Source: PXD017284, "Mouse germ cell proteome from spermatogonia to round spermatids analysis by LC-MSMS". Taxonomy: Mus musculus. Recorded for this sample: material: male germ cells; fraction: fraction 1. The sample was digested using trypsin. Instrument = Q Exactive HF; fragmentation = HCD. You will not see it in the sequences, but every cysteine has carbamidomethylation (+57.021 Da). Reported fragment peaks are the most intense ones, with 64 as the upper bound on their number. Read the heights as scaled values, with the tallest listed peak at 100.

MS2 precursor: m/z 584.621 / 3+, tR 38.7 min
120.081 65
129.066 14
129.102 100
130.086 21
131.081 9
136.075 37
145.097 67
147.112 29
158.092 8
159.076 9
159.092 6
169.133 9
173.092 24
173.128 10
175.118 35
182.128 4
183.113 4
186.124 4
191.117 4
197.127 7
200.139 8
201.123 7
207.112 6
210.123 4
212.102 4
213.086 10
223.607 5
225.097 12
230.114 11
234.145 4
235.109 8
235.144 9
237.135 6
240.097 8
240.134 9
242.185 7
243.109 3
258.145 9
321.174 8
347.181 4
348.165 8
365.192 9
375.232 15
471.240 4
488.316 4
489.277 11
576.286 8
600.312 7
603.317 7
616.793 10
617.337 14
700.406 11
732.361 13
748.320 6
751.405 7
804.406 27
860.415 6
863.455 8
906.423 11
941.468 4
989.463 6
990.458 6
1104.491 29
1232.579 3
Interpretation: TAFSLKDEQDQNSLR [0.99]
Calculated mass: 1750.8486 Da | Backbone bonds with an ion: 10 of 14 | Protein: ATPase family AAA domain-containing protein 5 (Atad5, Q4QY64) | Protein's organism: Mus musculus | Residues the ladder does not order: T1-A2, F3-L5, S13-L14
Fragment assignments: y1 +R 175.118; y3 +SL 375.232; y4 +N 489.277; y5 +Q 617.337; y6 +D 732.361; y7 +Q 860.415; y8 +E 989.463; y9 +D 1104.491; y10 +K 1232.579; y10++ 616.793; b2 +TA 173.092; y1-NH3 158.092; y5-NH3 600.312; a2 145.097; F immonium 120.081; y8 13C 990.458